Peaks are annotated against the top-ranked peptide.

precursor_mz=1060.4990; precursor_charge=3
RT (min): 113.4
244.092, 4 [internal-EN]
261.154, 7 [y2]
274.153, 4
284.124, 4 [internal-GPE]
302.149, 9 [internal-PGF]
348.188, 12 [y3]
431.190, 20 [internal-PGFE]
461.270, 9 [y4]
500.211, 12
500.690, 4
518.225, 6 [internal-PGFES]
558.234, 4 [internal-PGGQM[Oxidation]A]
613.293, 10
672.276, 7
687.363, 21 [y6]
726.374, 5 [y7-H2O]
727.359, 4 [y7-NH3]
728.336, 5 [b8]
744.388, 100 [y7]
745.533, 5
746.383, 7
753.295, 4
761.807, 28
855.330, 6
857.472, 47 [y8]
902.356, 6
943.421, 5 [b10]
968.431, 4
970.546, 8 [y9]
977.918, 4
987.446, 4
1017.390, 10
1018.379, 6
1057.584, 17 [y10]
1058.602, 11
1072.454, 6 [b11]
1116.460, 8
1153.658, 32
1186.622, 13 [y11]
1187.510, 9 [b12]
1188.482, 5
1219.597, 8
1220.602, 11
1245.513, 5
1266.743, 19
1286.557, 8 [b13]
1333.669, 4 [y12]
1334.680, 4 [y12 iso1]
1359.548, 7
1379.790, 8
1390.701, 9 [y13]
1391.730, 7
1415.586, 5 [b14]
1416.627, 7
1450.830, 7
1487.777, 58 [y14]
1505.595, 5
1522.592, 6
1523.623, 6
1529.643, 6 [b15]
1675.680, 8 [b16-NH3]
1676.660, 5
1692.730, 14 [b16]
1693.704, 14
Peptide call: GIPGGQM[Oxidation]ANTEDVENYPGFESILGPELSNK, firm, 99%
Elemental formula: C137H211N35O50S
Mass error: -0.4 ppm
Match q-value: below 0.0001
Organism: Bacillus atrophaeus
Neutral mass: 3178.475 Da

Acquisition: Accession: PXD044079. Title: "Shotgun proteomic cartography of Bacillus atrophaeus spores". The sample was sourced from Bacillus atrophaeus ATCC 9372. Recorded for this sample: strain: ATCC 9372; material: spores; extract: SDS-PAGE single band, trypsin digest. Enzyme used for proteolysis: trypsin. Which instrument? Q Exactive HF.